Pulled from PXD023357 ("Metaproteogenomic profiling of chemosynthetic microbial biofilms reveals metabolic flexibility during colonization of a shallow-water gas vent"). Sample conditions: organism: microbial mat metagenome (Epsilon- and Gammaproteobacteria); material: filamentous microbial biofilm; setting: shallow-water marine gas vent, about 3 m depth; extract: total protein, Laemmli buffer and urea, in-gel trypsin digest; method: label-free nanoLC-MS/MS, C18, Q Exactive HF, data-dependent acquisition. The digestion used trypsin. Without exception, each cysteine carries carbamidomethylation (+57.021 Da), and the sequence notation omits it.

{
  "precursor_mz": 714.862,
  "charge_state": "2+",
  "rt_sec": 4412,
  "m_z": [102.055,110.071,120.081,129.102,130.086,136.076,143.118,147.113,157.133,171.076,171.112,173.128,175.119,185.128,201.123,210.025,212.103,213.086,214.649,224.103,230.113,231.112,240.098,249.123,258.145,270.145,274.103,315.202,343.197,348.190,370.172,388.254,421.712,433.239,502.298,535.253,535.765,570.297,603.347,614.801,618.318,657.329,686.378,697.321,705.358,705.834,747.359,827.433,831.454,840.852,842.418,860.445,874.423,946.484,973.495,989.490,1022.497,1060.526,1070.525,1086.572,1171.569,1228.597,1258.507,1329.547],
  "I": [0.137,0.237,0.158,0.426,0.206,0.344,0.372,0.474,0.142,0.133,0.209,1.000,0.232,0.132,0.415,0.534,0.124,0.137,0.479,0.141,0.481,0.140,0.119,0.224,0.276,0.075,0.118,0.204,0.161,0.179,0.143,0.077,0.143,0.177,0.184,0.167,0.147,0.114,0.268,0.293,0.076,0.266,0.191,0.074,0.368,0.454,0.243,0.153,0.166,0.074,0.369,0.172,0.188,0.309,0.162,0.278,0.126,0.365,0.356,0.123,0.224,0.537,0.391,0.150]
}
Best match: TVSADIHGICVEK
Confidence: 0.99
Calculated monoisotopic mass: 1427.7079 Da
Share of listed intensity explained: 37%
Neutral mass: 1427.709 Da
Peak annotations: immonium E at 102.055, immonium H at 110.071, y1-H2O at 129.102, y1-NH3 at 130.086, y1 at 147.113, a2 at 173.128, b2 at 201.123, y2-H2O at 258.145, b3-H2O at 270.145, int(SAD) at 274.103, y7++ at 421.712, y4 at 535.253, y9++ at 535.765, y11++ at 614.801, y6 at 705.358, y7 at 842.418, y9 at 1070.525, y11 at 1228.597